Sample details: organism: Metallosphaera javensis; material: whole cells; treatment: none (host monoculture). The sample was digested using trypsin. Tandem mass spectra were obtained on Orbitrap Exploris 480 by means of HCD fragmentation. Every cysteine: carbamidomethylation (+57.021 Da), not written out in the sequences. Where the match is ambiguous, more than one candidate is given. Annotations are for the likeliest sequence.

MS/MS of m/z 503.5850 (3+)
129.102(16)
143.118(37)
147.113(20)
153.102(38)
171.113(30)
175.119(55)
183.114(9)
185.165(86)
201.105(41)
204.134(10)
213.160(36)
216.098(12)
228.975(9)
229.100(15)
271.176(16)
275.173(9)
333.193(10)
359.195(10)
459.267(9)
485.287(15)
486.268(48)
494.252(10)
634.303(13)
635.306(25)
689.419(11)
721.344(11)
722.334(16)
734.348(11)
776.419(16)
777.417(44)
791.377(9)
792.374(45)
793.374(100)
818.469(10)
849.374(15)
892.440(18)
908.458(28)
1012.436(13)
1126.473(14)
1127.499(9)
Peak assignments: y1 at 147.113, y3 at 359.195, y6 at 734.348, y7 at 849.374, y8 at 1012.436, y9 at 1126.473, b2 at 171.113, y1-H2O at 129.102, b2-H2O at 153.102, a2 at 143.118
Best match: VAVINYDSCKPDK
Est. probability: 0.99
Not ruled out: none in contention
Modified residues: only the fixed ones
Calculated mass: 1507.7341 Da
Cleavages seen: 7 of 12